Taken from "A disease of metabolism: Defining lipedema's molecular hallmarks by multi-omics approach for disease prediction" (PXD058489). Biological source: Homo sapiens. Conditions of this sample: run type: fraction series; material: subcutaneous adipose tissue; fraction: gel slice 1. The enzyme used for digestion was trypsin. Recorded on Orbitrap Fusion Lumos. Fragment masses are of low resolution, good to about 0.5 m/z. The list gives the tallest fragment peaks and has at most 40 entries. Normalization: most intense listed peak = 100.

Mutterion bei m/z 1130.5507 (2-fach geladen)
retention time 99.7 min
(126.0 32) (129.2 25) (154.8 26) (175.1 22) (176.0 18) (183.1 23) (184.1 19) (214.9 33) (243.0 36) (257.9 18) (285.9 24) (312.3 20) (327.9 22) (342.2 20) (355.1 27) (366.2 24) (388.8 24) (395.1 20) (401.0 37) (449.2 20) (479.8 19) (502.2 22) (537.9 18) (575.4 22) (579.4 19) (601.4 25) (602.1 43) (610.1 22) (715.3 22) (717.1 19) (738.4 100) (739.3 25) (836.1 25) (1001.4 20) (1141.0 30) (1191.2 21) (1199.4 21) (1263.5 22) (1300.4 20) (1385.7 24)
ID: ELVASSPEM[+15.9949]GQDFDHVTLLR [good, 90%]
PTMs: oxidation on M9; Calculated monoisotopic mass: 2259.0841 Da; Share of listed intensity explained: 37%; Bonds covered: 8 of 19; Protein: Spectrin beta chain, erythrocytic (SPTB, P11277)
Peak assignments:
y(1) 175.1
a(2) 214.9
b(2) 243.0
b(3) 342.2
b(4)-H2O 395.1
y(3) 401.0
y(4) 502.2
y(5) 601.4
y(12)-H2O^2 715.3
y(6) 738.4
y(6) isotope 739.3
y(11) 1300.4